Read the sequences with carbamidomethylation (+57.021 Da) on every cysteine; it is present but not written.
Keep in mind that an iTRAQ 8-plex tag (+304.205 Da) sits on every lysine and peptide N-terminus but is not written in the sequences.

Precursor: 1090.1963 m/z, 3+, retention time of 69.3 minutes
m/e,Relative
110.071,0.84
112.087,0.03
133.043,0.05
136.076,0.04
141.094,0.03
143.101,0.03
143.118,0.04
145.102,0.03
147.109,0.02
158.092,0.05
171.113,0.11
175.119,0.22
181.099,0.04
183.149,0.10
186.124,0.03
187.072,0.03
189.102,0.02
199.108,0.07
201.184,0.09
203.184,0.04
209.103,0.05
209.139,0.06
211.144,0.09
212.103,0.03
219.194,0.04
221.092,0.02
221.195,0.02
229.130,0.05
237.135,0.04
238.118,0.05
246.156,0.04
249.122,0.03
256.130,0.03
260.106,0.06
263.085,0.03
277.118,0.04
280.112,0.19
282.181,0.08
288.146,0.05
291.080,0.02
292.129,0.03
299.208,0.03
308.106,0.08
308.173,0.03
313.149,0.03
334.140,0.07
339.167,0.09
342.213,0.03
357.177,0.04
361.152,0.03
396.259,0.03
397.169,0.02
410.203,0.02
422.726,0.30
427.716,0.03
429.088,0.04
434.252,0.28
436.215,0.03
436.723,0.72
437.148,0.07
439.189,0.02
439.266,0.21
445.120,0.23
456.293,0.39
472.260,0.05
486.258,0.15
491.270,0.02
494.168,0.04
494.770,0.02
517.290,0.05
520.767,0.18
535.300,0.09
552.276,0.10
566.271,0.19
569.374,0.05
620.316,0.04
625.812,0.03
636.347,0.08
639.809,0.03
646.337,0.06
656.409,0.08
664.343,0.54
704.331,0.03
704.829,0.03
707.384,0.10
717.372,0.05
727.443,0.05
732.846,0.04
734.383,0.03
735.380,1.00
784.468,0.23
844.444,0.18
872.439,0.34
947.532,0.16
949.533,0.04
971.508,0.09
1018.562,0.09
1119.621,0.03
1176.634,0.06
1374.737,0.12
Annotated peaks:
175.119	y1
246.156	y2
456.293	y4
569.374	y5
656.409	y6
727.443	y7
784.468	y8
947.532	y9
1018.562	y10
1119.621	y11
1176.634	y12
1374.737	y14
434.252	b1
535.300	b2
664.343	b3
735.380	b4
872.439	b5
436.723	b5++
971.508	b6
486.258	b6++
566.271	b7++
639.809	b8++
704.331	b9++
732.846	b10++
158.092	y1-NH3
229.130	y2-NH3
342.213	y3-NH3
439.266	y4-NH3
517.290	b2-H2O
646.337	b3-H2O
717.372	b4-H2O
427.716	b5-H2O++
636.347	a3
707.384	a4
844.444	a5
143.118	internal GL-CO
171.113	internal GL
181.099	internal PT-H2O
183.149	internal IP-CO
187.072	internal EG
199.108	internal PT
209.103	internal AH
209.139	internal HV-CO
211.144	internal IP
221.092	internal YG
237.135	internal HV
238.118	internal PTG-H2O
249.122	internal FE-CO
256.130	internal PTG
260.106	internal VC
277.118	internal FE
280.112	internal CF-CO
282.181	internal PLA
292.129	internal AYG
308.106	internal CF
308.173	internal AHV
334.140	internal FEG
357.177	internal PTGT
397.169	internal HVC
437.148	internal CFE
439.189	internal TEAH
494.168	internal CFEG
110.071	immonium H
112.087	immonium R-NH3
133.043	immonium C(cam)
136.076	immonium Y
704.829	b9++ 13C
Suggested sequence: ETEAHVCFEGLDSDPTGTAYGASIPLAR (0.99)
Calculated monoisotopic mass: 3267.5661 Da | Mass error: +0.3 ppm | Share of listed intensity explained: 82% | Bonds covered: 22 of 27 | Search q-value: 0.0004

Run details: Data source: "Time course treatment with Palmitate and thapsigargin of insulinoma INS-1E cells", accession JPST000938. The sample comes from Rattus rattus. Conditions of this sample: material: INS-1E insulinoma cells; strain: INS-1E. The proteins underwent trypsin digestion. Spectra were recorded on LTQ Orbitrap Velos using HCD fragmentation.